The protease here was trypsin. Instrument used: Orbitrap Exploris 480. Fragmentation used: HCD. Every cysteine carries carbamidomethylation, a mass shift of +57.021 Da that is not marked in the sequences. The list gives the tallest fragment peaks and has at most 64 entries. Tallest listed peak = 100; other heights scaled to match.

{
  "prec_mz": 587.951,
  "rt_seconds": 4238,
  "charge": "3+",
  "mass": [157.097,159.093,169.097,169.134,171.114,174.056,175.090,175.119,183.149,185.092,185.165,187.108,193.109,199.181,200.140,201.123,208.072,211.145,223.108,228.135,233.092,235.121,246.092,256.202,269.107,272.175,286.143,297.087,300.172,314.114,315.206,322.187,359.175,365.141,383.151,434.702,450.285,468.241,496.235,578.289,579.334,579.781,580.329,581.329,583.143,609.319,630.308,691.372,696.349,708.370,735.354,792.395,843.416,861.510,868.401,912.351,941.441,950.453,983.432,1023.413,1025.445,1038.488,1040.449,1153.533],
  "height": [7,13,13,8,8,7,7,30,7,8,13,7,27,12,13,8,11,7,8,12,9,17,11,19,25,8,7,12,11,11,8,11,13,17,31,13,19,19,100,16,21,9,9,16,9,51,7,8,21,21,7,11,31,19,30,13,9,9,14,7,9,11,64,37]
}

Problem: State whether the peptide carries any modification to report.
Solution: No.

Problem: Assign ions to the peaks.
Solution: 450.285 is y3, 708.370 is y5, 868.401 is y6, 434.702 is y6(2+), 983.432 is y7, 1040.449 is y8, 1153.533 is y9, 269.107 is b2, 383.151 is b3, 496.235 is b4, 609.319 is b5, 365.141 is b3-18, 468.241 is a4, 581.329 is a5, 171.114 is internal LG, 200.140 is internal NL-28, 228.135 is internal NL, 246.092 is internal MN, 359.175 is internal MNL

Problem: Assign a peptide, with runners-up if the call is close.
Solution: HMNLILGDCEEFRK [almost certain, 99%]

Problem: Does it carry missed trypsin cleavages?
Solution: Uncut after R13; total 1.

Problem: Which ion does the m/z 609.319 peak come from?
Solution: At m/z 609.319: b5, corresponding to the first 5 residues (HMNLI), charge 1+.

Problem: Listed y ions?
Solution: y3, y5, y6, y7, y8 and y9.